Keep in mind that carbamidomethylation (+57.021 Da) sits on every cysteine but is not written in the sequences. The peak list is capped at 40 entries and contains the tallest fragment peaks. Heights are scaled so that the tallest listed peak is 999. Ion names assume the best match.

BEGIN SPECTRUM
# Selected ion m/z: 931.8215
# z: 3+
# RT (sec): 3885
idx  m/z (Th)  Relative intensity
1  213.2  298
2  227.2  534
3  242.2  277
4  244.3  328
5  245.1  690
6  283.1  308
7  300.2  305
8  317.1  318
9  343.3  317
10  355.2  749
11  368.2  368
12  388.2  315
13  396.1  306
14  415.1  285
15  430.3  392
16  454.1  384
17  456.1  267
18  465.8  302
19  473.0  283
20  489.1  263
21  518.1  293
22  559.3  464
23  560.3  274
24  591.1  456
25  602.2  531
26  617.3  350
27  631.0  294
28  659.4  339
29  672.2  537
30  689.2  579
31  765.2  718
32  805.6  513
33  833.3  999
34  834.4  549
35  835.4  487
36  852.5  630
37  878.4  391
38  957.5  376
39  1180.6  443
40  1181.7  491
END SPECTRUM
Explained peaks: b3 = 343.3 | y4 = 388.2 | b8(2+) = 465.8 | y13(2+) = 631.0 | y7 = 659.4 | b7 or b14(2+) = 833.3 | y10 = 957.5
Top hit: RVSPFFVPMM[Oxidation]IPDMATGQISIALGAK [low, 40%] or RVSPFFVPM[Oxidation]MIPDMATGQISIALGAK [very low, 30%] or RVSPFFVPMMIPDM[Oxidation]ATGQISIALGAK [very low, 15%]
Neutral mass: 2792.443 Da

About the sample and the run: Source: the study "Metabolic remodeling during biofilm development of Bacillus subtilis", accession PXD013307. The origin of the sample is Bacillus subtilis subsp. subtilis NCIB 3610 = ATCC 6051 = DSM 10. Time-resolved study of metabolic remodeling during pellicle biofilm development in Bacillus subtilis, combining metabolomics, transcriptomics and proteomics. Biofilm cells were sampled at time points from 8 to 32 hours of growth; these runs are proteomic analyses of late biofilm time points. Sample conditions: strain: NCIB 3610; material: pellicle biofilm cells; time: 32 h. Cleaved with trypsin. MS/MS fragmentation: HCD. MS2 resolution: low (0.5 m/z tolerance).